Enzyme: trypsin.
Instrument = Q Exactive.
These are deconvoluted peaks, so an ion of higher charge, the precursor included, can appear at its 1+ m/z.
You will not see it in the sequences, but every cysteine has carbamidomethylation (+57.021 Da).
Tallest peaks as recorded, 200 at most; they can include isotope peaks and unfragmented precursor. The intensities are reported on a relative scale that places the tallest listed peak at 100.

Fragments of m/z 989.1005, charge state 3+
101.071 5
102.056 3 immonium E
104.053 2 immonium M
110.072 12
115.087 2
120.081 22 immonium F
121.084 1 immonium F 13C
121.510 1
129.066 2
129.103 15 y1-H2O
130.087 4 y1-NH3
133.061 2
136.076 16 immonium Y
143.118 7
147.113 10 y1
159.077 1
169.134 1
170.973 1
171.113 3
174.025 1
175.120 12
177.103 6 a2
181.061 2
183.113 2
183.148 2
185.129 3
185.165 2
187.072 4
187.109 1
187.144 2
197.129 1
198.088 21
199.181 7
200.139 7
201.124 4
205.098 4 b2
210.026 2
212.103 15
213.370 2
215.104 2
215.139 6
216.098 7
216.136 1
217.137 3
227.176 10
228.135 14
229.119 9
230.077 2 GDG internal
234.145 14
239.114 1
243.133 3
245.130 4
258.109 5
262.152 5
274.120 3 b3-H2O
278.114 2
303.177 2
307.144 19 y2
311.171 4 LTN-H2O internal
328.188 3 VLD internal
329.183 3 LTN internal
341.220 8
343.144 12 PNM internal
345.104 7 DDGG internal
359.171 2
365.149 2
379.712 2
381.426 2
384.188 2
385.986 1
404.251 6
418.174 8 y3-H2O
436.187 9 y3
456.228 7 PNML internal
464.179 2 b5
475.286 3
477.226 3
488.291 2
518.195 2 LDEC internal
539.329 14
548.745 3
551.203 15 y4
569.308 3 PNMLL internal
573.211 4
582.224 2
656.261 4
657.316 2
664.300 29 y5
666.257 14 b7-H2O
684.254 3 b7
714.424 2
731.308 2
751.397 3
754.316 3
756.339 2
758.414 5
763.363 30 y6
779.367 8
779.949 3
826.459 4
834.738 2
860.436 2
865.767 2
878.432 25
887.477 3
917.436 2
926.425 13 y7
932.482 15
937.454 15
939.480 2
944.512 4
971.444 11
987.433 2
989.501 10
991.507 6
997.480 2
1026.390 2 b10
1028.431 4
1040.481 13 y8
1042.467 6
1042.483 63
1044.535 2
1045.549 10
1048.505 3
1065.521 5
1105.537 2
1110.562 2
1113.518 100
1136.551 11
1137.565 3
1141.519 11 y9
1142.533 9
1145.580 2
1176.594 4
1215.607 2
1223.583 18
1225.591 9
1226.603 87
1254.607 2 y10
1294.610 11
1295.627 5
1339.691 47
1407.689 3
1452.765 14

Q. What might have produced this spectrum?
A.
1. GFSGDGYPNMLLDDGGDLTNYVLDECK, 99%

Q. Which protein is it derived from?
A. Adenosylhomocysteinase (Tb11.01.1350, Q383X0), residues 117 to 143.

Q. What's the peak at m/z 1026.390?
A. The ion b10 gives the peak at m/z 1026.390; it corresponds to the first 10 residues (GFSGDGYPNM), charge 1+.